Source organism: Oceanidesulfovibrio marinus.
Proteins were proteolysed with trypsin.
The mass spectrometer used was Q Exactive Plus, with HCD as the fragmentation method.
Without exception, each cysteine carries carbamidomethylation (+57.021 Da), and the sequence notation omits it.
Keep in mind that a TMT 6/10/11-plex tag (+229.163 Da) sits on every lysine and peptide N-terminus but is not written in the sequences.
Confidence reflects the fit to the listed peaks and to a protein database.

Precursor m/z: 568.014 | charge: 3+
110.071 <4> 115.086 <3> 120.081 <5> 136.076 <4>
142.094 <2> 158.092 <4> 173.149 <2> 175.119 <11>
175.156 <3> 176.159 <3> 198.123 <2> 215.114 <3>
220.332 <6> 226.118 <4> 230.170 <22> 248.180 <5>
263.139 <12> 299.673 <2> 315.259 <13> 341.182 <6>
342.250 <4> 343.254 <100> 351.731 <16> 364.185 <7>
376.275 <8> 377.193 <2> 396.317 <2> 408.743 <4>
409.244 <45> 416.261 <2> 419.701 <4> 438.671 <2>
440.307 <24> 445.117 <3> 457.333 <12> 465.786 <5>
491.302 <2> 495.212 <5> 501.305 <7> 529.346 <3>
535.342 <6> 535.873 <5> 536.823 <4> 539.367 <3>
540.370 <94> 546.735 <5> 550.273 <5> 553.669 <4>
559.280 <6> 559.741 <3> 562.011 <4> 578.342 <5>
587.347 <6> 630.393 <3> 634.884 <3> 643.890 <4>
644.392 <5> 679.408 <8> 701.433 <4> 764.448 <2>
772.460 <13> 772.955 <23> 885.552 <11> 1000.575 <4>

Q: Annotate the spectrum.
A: 175.119: y1, 416.261: y4, 529.346: y5, 630.393: y6, 701.433: y7, 772.460: y8, 885.552: y9, 1000.575: y10, 351.731: b2^2, 409.244: b3^2, 465.786: b4^2, 501.305: b5^2, 536.823: b6^2, 587.347: b7^2, 643.890: b8^2, 679.408: b9^2, 158.092: y1-NH3, 215.114: y2-NH3, 578.342: b7-H2O^2, 634.884: b8-H2O^2, 562.011: prec-H2O^3, 230.170: intact tag, 644.392: b8^2+i

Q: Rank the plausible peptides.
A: {"KN(deam)DLAATLALGR": "99%"}

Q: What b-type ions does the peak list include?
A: b2, b3, b4, b5, b6, b7, b8 and b9.